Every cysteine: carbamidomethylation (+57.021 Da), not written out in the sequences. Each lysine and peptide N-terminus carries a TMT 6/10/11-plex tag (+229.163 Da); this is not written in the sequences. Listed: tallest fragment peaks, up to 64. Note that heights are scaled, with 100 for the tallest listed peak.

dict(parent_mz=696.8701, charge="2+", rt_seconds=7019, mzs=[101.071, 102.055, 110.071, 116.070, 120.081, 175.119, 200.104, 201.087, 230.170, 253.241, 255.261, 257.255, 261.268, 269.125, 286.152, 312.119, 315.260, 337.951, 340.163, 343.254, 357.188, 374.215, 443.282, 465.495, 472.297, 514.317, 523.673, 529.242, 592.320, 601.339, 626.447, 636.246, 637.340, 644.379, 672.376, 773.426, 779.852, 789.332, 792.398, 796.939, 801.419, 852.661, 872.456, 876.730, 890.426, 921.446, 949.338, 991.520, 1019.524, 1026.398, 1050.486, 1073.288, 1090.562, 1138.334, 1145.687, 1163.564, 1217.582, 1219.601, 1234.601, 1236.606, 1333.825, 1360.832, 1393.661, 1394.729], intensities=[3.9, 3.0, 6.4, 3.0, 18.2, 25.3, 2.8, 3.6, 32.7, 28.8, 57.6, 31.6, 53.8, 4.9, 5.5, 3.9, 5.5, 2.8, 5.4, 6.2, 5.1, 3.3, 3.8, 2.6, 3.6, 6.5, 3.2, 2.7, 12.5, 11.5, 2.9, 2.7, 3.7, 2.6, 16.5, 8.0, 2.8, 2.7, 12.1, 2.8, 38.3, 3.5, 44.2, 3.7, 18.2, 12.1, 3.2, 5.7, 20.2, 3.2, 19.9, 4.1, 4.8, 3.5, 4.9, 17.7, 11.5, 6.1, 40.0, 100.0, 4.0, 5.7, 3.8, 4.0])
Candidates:
1. LEEAEAFAQR 99%
Mods: only the fixed ones; Calculated monoisotopic mass: 1391.7248 Da; Error: +0.6 ppm; Explained intensity: 39%; Backbone bonds with an ion: 9 of 9
Ion assignments: [(872.456, "b6"), (801.419, "b5"), (230.170, "intact tag"), (175.119, "y1"), (1019.524, "b7"), (1050.486, "y9"), (120.081, "Imm-F"), (672.376, "b4"), (592.320, "y5"), (921.446, "y8"), (792.398, "y7"), (601.339, "b3"), (773.426, "a5"), (343.254, "b1"), (286.152, "y2-NH3"), (315.260, "a1"), (357.188, "y3-NH3"), (1090.562, "b8"), (101.071, "Imm-Q"), (472.297, "b2"), (374.215, "y3"), (102.055, "Imm-E"), (644.379, "a4")]

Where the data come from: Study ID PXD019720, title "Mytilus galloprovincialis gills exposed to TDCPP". The sample originates from Mytilus galloprovincialis. Sample conditions: run type: fraction series; material: gills; mixed conditions: control, solvent control (acetone) and TDCPP 10 µg/L at 7 and 28 days; extract: high pH reversed-phase peptide fraction; fraction: fraction 3. The proteins were cleaved with trypsin. Instrument for these spectra: LTQ Orbitrap Elite.